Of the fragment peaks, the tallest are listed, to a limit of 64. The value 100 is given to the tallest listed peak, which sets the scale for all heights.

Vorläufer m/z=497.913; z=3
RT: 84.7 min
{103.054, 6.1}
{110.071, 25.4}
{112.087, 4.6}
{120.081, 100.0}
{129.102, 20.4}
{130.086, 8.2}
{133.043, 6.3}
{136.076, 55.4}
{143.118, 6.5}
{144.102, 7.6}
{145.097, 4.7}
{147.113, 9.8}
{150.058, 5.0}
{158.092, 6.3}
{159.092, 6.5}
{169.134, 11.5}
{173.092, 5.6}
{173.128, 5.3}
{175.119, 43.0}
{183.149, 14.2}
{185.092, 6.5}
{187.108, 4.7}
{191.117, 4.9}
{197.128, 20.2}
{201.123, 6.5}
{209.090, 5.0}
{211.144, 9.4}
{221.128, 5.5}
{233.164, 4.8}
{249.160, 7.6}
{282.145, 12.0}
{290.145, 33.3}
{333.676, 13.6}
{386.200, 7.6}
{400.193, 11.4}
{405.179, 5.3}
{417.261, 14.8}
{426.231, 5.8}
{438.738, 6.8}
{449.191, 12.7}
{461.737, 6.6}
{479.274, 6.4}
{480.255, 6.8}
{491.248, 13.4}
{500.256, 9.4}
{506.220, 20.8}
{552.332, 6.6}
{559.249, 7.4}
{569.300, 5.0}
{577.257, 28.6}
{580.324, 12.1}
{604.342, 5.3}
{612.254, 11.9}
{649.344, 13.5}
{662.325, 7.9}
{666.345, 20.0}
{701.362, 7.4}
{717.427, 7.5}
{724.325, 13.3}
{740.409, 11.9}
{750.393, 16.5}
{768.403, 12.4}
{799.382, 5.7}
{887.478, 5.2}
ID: RLFYSTFATDDR
How sure: 99%
Alternatives: none in contention
Formula: C67H98N18O21; Monoisotopic mass: 1490.7154 Da; Matched intensity: 51%; Bonds covered: 7 of 11; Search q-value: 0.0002; Source protein: Enoyl-CoA hydratase, mitochondrial (Echs1, Q8BH95); Location: 261-272; Taxon: Mus musculus; Measured neutral mass: 1490.717 Da; Order not shown by the fragments: R1-F3, S5-T6, T9-D10
What each peak is: R-NH3 immonium at 112.087, F immonium at 120.081, Y immonium at 136.076, int. AT-CO at 145.097, y1-NH3 at 158.092, int. AT at 173.092, y1 at 175.119, y2 at 290.145, b3 at 417.261, y4 at 506.220, a4 at 552.332, y5-H2O at 559.249, y5 at 577.257, b4 at 580.324, b5-H2O at 649.344, y6 at 724.325, a6 at 740.409, b6-H2O at 750.393, b6 at 768.403

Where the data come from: Sample species: Mus musculus. Recorded for this sample: genotype: wild type. The protease used was trypsin. For these measurements the instrument was Q Exactive Plus and fragmentation was done by HCD.